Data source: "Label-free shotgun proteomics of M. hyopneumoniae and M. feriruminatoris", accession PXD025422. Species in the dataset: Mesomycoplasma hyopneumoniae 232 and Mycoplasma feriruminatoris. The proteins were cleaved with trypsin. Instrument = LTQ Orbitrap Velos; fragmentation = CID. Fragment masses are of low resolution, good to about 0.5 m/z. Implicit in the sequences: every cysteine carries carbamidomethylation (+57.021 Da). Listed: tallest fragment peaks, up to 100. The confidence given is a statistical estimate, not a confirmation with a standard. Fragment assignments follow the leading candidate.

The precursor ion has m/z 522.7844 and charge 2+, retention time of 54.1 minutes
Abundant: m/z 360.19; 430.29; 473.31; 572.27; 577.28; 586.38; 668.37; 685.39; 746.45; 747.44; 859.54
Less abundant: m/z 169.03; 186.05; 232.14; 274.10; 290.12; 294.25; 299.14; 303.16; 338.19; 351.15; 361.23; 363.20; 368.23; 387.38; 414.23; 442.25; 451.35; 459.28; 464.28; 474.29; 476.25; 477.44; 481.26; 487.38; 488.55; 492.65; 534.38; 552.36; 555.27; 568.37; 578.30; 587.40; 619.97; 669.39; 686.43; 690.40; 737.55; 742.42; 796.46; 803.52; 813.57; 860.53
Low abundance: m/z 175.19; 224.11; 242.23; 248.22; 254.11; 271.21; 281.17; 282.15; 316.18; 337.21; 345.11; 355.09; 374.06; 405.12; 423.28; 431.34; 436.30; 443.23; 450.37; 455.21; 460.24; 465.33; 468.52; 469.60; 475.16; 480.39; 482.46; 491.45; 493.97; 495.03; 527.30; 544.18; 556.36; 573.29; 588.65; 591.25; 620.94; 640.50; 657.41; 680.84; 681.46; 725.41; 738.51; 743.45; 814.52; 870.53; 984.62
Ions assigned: 175.19 (y1), 232.14 (y2), 303.16 (y3), 360.19 (y4), 473.31 (y5), 586.38 (y6), 746.45 (y7), 859.54 (y8), 430.29 (y8^2), 487.38 (y9^2), 186.05 (b2), 299.14 (b3), 459.28 (b4), 572.27 (b5), 685.39 (b6), 742.42 (b7), 813.57 (b8), 870.53 (b9), 169.03 (b2-NH3), 281.17 (b3-H2O), 282.15 (b3-NH3), 442.25 (b4-NH3), 555.27 (b5-NH3), 668.37 (b6-NH3), 725.41 (b7-NH3), 796.46 (b8-NH3), 271.21 (a3), 657.41 (a6), 361.23 (y4 13C), 460.24 (b4 13C), 474.29 (y5 13C), 556.36 (b5-NH3 13C), 573.29 (b5 13C), 587.40 (y6 13C), 669.39 (b6-NH3 13C), 686.43 (b6 13C), 743.45 (b7 13C), 747.44 (y7 13C), 814.52 (b8 13C), 860.53 (y8 13C)
Proposed sequence: ANICIIGAGR
Est. probability: 0.99
Other possibilities: none found
Modified residues: only the fixed ones | Molecular formula: C43H77N15O13S | Theoretical neutral mass: 1043.5546 Da | Share of listed intensity explained: 70% | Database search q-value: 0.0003 | From protein: Potassium uptake protein (ktrA, Q5ZZZ4) | Position in protein: 4-13 | Observed mass: 1043.554 Da | Order taken from the database: none